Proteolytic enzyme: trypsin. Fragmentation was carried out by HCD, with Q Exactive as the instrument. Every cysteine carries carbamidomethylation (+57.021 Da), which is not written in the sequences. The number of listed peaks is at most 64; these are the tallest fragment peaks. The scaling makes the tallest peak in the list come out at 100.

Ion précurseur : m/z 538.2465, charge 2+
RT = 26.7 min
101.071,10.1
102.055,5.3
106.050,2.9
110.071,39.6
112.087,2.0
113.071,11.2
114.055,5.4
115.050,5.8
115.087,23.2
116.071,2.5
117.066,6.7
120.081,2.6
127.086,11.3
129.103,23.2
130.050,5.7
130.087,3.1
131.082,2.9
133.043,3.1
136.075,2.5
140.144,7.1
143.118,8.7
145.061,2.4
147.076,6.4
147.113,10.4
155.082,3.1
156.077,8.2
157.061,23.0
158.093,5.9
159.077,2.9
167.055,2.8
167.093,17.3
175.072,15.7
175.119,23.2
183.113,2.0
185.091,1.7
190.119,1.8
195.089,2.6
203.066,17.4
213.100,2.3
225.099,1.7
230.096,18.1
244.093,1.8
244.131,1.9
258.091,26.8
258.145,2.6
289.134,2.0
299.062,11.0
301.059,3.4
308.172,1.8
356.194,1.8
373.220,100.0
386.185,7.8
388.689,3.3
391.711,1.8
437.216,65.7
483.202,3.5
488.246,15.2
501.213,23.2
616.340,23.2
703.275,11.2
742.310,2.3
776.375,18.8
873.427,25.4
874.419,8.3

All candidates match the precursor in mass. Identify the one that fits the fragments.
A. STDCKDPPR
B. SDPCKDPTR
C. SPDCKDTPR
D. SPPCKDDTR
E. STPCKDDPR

Result: B, SDPCKDPTR.

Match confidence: 99%
Peak annotations: 112.087 (R-NH3 immonium) | 133.043 (C(cam) immonium) | 158.093 (y1-NH3) | 175.072 (a2) | 175.119 (y1) | 203.066 (b2) | 230.096 (internal PC-CO) | 244.131 (internal KD) | 258.091 (internal PC) | 289.134 (internal CK) | 356.194 (y3-NH3) | 373.220 (y3) | 386.185 (internal PCK) | 388.689 (y6++) | 437.216 (y7++) | 488.246 (y4) | 501.213 (internal DPCK) | 616.340 (y5) | 703.275 (b6) | 776.375 (y6) | 873.427 (y7)